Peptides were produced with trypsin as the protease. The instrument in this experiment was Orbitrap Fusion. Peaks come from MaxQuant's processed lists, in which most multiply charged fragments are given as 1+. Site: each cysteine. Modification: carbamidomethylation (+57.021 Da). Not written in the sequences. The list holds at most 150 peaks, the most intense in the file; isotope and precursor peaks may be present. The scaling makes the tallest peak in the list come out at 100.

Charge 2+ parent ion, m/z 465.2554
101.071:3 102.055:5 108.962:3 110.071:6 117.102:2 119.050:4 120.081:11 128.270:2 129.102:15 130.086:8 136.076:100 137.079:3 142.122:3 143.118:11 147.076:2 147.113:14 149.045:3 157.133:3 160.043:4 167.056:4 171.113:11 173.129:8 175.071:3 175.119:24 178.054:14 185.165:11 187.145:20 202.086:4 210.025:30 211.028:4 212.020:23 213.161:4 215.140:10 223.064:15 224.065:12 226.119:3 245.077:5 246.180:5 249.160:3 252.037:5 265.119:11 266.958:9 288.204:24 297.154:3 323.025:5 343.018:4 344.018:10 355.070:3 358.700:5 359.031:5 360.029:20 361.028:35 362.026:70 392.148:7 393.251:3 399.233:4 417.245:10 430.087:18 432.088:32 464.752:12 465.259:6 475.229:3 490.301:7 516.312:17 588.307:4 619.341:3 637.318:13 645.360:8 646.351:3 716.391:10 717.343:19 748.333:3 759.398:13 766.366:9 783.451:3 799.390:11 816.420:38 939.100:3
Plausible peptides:
1. LGNEVELR: firm
Calculated mass: 928.4978 Da; Mass error: -1.7 ppm; Share of listed intensity explained: 20%; Bond coverage: 7 of 7; Precursor neutral mass: 928.496 Da; Order not fixed by the main ion series: none
Explained peaks: 102.055 = immonium E | 143.118 = a2+ | 171.113 = b2+ | 175.119 = y1+ | 288.204 = y2+ | 399.233 = y3-H2O+ | 417.245 = y3+ | 465.259 = p++ | 516.312 = y4+ | 645.360 = y5+ | 759.398 = y6+ | 799.390 = y7-NH3+ | 816.420 = y7+